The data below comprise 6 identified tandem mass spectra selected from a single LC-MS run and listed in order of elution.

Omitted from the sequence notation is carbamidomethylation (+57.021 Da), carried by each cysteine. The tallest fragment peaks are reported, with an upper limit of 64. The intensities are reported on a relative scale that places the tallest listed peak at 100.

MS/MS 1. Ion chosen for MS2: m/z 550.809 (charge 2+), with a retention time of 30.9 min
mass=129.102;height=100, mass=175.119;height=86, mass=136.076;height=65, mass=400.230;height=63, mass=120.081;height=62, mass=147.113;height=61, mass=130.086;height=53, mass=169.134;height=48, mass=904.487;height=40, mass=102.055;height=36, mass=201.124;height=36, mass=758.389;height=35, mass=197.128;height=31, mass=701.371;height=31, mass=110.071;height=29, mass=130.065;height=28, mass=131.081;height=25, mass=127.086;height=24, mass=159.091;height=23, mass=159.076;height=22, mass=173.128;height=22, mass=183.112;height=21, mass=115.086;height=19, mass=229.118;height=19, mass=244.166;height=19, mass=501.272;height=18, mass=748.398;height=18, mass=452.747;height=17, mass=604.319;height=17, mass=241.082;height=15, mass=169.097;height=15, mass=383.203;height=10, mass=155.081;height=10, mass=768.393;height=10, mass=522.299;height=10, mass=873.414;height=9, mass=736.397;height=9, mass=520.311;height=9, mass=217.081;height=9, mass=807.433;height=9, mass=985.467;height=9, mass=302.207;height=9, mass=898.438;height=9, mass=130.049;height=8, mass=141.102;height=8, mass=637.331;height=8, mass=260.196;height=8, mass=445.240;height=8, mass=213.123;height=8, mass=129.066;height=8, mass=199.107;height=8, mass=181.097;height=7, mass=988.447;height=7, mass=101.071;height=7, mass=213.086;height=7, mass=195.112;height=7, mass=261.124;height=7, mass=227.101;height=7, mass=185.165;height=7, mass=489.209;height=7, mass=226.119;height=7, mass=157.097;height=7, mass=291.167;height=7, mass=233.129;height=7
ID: VPPAVNQFTK - 99%
Peak annotations: y(1) +K 147.113; y(5) 637.331; y(6) +V 736.397; y(7) +A 807.433; y(8) +P 904.487; y(8)^2 452.747; y(9)^2 +P 501.272; b(2) +VP 197.128; y(1)-H2O 129.102; y(1)-NH3 130.086; a(2) 169.134; Imm-Q 101.071; Imm-F 120.081
Probably co-isolated: LDDGPGFPGAR [z=2] - y(1) 175.119; b(2) 229.118; y(4) 400.230; y(6) 604.319; y(7) 701.371; y(8) 758.389; y(9) 873.414; y(10) 988.447

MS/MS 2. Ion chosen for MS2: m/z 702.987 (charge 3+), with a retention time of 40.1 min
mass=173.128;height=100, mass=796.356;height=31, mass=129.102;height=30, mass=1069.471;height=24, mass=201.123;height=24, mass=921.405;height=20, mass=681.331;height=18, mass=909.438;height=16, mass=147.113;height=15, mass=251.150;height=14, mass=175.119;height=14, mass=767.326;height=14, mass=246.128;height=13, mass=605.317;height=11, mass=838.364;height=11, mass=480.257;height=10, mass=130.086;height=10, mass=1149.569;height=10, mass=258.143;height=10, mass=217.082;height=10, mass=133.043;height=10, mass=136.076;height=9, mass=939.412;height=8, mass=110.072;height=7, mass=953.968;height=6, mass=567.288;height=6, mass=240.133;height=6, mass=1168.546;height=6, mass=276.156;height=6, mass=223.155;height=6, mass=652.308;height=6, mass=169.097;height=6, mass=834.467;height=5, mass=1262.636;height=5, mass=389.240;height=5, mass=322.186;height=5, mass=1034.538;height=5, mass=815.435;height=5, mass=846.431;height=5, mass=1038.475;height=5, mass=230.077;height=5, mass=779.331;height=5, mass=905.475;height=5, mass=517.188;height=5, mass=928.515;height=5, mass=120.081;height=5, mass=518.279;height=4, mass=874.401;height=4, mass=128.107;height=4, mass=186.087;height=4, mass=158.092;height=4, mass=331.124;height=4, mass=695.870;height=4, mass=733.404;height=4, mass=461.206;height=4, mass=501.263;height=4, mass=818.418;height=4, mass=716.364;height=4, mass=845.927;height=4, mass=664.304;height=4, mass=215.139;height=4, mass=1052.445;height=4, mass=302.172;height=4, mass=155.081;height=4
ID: HLTQGDDATVCIDNSSAFR - 99%
Peak annotations: y(1) +R 175.119; y(2) +F 322.186; y(5) +SSA 567.288; y(6) +N 681.331; y(7) +D 796.356; y(8) +I 909.438; y(9) +C 1069.471; y(10) +V 1168.546; b(2) +HL 251.150; b(4) +TQ 480.257; b(6) +GD 652.308; b(7) +D 767.326; b(8) +A 838.364; b(9) +T 939.412; b(10) +V 1038.475; y(1)-NH3 158.092; y(6)-NH3 664.304; y(7)-NH3 779.331; y(9)-NH3 1052.445; b(9)-H2O 921.405; b(9)-H2O^2 461.206; a(2) 223.155; Imm-H 110.072; Imm-F 120.081; Imm-C(cam) 133.043

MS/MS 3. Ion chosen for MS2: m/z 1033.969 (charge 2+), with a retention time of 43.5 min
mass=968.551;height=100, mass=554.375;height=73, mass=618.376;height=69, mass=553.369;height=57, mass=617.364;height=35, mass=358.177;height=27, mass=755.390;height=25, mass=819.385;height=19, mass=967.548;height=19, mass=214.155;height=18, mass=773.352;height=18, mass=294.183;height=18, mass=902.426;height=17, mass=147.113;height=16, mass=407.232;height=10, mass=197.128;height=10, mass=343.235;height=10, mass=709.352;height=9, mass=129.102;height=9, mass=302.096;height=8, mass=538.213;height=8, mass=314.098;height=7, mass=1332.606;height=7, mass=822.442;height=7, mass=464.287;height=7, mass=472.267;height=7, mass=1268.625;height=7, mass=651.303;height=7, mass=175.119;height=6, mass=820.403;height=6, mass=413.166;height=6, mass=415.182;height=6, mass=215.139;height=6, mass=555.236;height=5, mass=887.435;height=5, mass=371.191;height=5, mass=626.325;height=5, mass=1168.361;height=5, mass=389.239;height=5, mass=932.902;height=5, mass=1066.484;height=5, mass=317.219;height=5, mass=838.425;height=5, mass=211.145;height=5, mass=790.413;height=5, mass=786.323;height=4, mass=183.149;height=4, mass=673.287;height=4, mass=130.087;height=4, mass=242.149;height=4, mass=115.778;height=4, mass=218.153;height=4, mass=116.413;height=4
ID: QLEDSVTDNVM[+15.9949]PAEDM[+15.9949]IK - 90%
Peak annotations: y(1) +K 147.113; y(3) +M[+15.9949]I 407.232; y(5) +ED 651.303; y(7) +PA 819.385; b(2) +QL 242.149; b(3) +E 371.191; b(7) 773.352; y(1)-H2O 129.102; y(1)-NH3 130.087; y(3)-CH4SO 343.235; y(7)-CH4SO 755.390; y(8)-CH4SO 902.426; b(5)-H2O 555.236; a(2) 214.155

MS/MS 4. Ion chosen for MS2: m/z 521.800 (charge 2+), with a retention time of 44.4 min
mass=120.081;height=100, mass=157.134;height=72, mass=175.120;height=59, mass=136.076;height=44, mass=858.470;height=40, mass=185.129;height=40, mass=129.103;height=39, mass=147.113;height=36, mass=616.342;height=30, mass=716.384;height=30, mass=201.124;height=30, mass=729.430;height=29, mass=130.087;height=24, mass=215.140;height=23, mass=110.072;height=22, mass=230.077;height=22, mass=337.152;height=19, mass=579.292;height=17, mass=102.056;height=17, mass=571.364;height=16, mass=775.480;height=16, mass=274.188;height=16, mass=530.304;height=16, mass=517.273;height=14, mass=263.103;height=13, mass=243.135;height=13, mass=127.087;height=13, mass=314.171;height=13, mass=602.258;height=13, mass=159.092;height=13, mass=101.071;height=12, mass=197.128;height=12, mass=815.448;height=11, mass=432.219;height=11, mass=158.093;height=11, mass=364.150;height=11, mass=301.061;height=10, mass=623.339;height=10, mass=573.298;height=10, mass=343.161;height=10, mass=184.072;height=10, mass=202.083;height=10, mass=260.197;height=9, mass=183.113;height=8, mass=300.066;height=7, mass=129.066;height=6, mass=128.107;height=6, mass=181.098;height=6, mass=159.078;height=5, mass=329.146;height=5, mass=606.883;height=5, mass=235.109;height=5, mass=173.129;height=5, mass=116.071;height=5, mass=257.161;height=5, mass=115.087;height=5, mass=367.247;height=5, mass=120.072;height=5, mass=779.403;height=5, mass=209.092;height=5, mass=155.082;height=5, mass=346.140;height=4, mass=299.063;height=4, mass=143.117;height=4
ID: ALEIVNEVR - 99%
Peak annotations: y(1) +R 175.120; y(2) +V 274.188; y(4) +NE 517.273; y(5) +V 616.342; y(6) +I 729.430; y(7) +E 858.470; b(2) +AL 185.129; b(3) +E 314.171; y(1)-NH3 158.093; y(2)-NH3 257.161; b(6)-NH3 623.339; a(2) 157.134; VNE internal 343.161; Imm-E 102.056

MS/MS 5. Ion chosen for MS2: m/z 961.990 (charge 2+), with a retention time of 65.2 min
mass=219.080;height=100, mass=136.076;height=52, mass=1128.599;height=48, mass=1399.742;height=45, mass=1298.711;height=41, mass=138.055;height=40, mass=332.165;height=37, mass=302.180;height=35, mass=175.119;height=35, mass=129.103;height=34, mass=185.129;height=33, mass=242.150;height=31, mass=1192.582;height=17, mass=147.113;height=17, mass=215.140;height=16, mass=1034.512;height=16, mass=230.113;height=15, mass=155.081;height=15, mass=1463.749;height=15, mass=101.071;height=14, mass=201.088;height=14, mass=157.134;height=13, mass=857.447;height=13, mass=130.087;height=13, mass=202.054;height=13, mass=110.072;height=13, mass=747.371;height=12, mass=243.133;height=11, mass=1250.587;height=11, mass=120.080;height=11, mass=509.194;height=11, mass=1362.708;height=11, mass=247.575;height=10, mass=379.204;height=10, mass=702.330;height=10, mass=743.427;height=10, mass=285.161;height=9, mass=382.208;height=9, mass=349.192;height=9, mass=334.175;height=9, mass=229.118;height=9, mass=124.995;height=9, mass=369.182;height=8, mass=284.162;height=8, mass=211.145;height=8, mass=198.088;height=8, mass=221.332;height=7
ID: AM[+15.9949]IQTGISAIDVM[+15.9949]NSIAR - 90%
Peak annotations: y(1) +R 175.119; y(9) 1034.512; y(11) +SA 1192.582; y(13) +GI 1362.708; y(14) +T 1463.749; b(2) +AM[+15.9949] 219.080; b(3) +I 332.165; y(8)-CH4SO 857.447; y(11)-CH4SO 1128.599; y(13)-CH4SO 1298.711; b(2)-CH4SO 155.081; Imm-Q 101.071

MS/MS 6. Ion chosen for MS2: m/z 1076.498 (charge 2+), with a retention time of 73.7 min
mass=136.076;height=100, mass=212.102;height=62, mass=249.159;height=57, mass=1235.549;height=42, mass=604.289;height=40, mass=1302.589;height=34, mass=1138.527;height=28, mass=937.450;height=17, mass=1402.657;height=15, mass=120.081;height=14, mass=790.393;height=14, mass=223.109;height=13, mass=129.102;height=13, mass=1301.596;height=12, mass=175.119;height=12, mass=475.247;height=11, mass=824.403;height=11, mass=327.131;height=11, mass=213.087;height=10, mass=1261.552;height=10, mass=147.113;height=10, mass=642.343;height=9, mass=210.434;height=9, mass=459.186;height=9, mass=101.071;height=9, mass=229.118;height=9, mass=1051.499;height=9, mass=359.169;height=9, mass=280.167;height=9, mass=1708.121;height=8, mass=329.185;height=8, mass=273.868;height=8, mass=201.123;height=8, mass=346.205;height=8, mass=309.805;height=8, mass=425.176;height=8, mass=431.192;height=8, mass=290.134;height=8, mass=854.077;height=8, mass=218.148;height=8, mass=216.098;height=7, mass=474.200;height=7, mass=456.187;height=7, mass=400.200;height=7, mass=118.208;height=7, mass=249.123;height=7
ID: YIDPNFTYSNFSVEEQAK - 99%
Peak annotations: y(1) +K 147.113; y(2) +A 218.148; y(3) +Q 346.205; y(4) +E 475.247; y(5) +E 604.289; y(7) +SV 790.393; y(8) +F 937.450; y(9) +N 1051.499; y(10) +S 1138.527; y(11) +Y 1301.596; y(1)-H2O 129.102; y(2)-NH3 201.123; y(3)-NH3 329.185; a(2) 249.159; PN internal 212.102; DP internal 213.087; ID internal 229.118; FT internal 249.123; PNF internal 359.169; Imm-Q 101.071; Imm-F 120.081; Imm-Y 136.076

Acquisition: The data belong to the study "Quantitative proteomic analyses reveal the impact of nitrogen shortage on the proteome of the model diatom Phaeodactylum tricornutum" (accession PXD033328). In terms of species, the sample is from Phaeodactylum tricornutum. Recorded for this sample: strain: Pt1 CCMP2561; material: cells; time: 7 days. Protein cleavage by trypsin. Fragment spectra were generated by HCD and measured on Q Exactive HF.